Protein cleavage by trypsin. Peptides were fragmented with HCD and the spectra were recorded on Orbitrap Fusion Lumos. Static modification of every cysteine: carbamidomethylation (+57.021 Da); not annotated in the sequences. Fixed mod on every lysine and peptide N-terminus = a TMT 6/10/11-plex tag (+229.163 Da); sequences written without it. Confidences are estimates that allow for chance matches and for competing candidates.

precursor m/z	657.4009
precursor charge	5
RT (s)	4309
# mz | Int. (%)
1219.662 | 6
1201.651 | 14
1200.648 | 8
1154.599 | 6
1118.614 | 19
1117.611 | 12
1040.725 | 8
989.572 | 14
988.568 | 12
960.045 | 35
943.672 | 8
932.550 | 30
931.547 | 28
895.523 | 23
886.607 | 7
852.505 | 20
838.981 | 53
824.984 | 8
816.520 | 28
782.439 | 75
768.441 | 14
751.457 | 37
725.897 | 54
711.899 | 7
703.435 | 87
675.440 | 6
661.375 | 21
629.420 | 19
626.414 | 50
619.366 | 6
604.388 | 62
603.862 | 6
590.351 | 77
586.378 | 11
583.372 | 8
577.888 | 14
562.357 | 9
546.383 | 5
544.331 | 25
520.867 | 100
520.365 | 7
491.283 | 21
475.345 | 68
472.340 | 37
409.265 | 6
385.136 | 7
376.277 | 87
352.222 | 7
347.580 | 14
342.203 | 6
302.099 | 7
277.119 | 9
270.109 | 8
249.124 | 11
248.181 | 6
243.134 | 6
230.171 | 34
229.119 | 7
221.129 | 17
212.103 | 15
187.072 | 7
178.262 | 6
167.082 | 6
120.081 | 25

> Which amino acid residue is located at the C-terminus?
K, that is, lysine.

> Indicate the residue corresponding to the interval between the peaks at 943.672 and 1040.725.
The gap equals 97.053 and corresponds to proline (P), which has a residue mass of 97.053.

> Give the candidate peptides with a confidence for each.
* FLETEKDELILELPNPPLKK (prob. 0.99)

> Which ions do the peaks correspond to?
- y5^2+, 520.867
- y1, 376.277
- b9^2+, 782.439
- b8^2+, 725.897
- b10^2+, 838.981
- y7^2+, 626.414
- y4^2+, 472.340
- b12^2+, 960.045
- whole tag, 230.171
- imm. F, 120.081
- b11^2+, 895.523
- b7^2+, 661.375
- internal PN, 212.103
- y5^3+, 347.580
- y6^2+, 577.888
- y5, 1040.725
- y4, 943.672
- b6^2+, 603.862
- internal LE, 243.134
- b3, 619.366
Further peaks fit a co-eluting peptide: GGFVLLDGETFEVK, 3+, precursor 657.04. Ions: y2 475.345, b3 491.283, b4 590.351, y3 604.388, b5 703.435, y4 751.457, b6 816.520, y5 852.505, b7 931.547, b8 988.568, b9 1117.611